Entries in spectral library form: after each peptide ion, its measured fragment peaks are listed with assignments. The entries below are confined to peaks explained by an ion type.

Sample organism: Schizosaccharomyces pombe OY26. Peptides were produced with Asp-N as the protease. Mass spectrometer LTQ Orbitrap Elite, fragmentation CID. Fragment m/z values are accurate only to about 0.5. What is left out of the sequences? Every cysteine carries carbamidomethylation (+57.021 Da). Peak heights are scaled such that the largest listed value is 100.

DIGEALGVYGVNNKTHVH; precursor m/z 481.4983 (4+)
201.02 / 16 a2, 229.03 / 6 b2, 258.04 / 3 a3, 390.30 / 9 y10+++, 423.45 / 2 y11+++,
442.37 / 5 y12+++, 503.55 / 17 y9++ or y14+++, 565.85 / 100 y16+++, 584.97 / 32 y10++, 634.52 / 5 y11++,
656.31 / 4 b7, 657.37 / 1 b7 iso1, 663.01 / 43 y12++, 719.68 / 10 y13++, 755.18 / 19 b8 or y14++
Confidence in the match: 99%

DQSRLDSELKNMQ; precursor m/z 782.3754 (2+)
487.24 / 13 b4, 520.31 / 19 y4, 583.37 / 12 b5-NH3, 600.33 / 25 b5, 617.36 / 14 y10++,
633.36 / 22 y5, 644.08 / 86 b11++, 661.06 / 14 y11++, 709.36 / 43 b12++, 715.43 / 88 b6,
725.24 / 54 y12++, 802.36 / 10 b7, 849.44 / 29 y7, 850.42 / 12 y7 iso1, 913.48 / 10 b8-H2O,
931.39 / 70 b8, 932.45 / 26 b8 iso1, 1026.57 / 12 b9-H2O, 1044.57 / 100 b9, 1045.56 / 33 b9 iso1,
1172.63 / 76 b10, 1173.64 / 36 b10 iso1
Confidence in the match: 99%

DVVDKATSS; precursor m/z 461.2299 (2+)
187.03 / 45 a2, 193.20 / 3 y2, 215.02 / 38 b2, 314.17 / 7 b3, 354.22 / 10 y7++,
493.26 / 4 y5, 557.21 / 3 b5, 590.19 / 18 y6-H2O, 608.29 / 38 y6, 609.32 / 5 y6 iso1,
628.28 / 3 b6, 689.31 / 3 y7-H2O, 707.33 / 100 y7, 708.32 / 17 y7 iso1, 729.33 / 8 b7,
816.33 / 8 b8
Confidence in the match: 99%

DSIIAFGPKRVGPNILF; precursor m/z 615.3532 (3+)
560.45 / 10 b16+++, 661.12 / 11 b13-H2O++, 673.13 / 12 y12++, 708.66 / 17 y13++, 727.04 / 16 b14++,
765.13 / 38 y14++, 774.70 / 11 b15-H2O++, 783.58 / 90 b15++, 801.33 / 6 b8, 821.70 / 14 y15++,
840.17 / 100 b16++
Confidence in the match: 99%